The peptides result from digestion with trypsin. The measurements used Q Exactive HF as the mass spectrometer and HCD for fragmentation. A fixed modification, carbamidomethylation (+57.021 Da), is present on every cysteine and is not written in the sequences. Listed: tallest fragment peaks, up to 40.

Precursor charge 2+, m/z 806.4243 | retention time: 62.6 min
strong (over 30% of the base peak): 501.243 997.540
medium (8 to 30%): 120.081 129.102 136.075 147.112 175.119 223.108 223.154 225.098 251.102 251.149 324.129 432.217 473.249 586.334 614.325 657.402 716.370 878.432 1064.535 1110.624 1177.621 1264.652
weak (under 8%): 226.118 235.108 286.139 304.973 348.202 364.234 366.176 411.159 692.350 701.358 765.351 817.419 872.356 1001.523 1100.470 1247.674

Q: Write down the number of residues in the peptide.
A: The peptide has 14 residues.

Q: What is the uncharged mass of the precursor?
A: The calculation (m/z − 1.00728) × 2 returns 1610.834 Da.

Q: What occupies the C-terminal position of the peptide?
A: Arginine [R].

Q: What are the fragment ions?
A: 175.119 y1 | 432.217 y3 | 765.351 y6 | 878.432 y7 | 1064.535 y9 | 1177.621 y10 | 1264.652 y11 | 701.358 y12^2+ | 348.202 b3 | 692.350 y12-H2O^2+ | 120.081 immonium F

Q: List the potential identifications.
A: {"PLHSLSVLAFDQER": 0.99}

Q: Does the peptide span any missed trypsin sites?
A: None present.

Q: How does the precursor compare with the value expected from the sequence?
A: The computed m/z is 806.4281; the error is therefore -4.7 ppm.